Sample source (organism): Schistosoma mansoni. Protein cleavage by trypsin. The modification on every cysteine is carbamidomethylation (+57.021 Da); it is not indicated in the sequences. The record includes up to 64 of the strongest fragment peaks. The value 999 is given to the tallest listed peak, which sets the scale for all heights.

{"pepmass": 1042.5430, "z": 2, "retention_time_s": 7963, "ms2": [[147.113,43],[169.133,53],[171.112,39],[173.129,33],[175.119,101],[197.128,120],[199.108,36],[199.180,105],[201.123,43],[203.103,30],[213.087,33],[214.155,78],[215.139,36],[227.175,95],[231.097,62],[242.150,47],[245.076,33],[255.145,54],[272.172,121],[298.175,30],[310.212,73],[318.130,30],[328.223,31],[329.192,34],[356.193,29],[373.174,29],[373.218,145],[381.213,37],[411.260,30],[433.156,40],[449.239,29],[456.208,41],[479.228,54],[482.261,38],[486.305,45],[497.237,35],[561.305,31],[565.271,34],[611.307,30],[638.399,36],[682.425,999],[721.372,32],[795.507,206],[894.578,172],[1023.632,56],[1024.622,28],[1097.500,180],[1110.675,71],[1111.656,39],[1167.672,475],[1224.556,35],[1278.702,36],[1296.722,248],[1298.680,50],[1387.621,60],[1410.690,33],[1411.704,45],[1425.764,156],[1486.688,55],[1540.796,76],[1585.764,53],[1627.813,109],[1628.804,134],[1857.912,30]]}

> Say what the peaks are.
y1 = 175.12 | y2 = 272.17 | y3 = 373.22 | y4 = 486.31 | y6 = 682.43 | y7 = 795.51 | y8 = 894.58 | y9 = 1023.63 | y11 = 1167.67 | y12 = 1296.72 | y13 = 1425.76 | y14 = 1540.80 | y15 = 1627.81 | y17 = 1857.91 | b2 = 227.18 | b3 = 328.22 | y2-17 = 255.15 | y3-17 = 356.19 | y12-18 = 1278.70 | b3-18 = 310.21 | a2 = 199.18 | int. PV-28 = 169.13 | int. TP-28 = 171.11 | int. PV = 197.13 | int. TP = 199.11 | int. TE-28 = 203.10 | int. TE-18 = 213.09 | int. LT = 215.14 | int. TE = 231.10 | int. DE = 245.08 | int. TES = 318.13 | int. GSEV = 373.17 | int. PVIT = 411.26 | int. TESD = 433.16 | y15 13C = 1628.80

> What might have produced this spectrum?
{"LLTESDEEGSEVIPVITPR": 0.99}

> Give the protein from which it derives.
Basement membrane-specific heparan sulfate proteoglycan core protein (A0A5K4F322), residues 4700 to 4718 (not unique: other genes encoding it, 1).

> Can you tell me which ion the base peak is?
For m/z 682.425, the assignment is y6: the last 6 residues (PVITPR), charge 1+.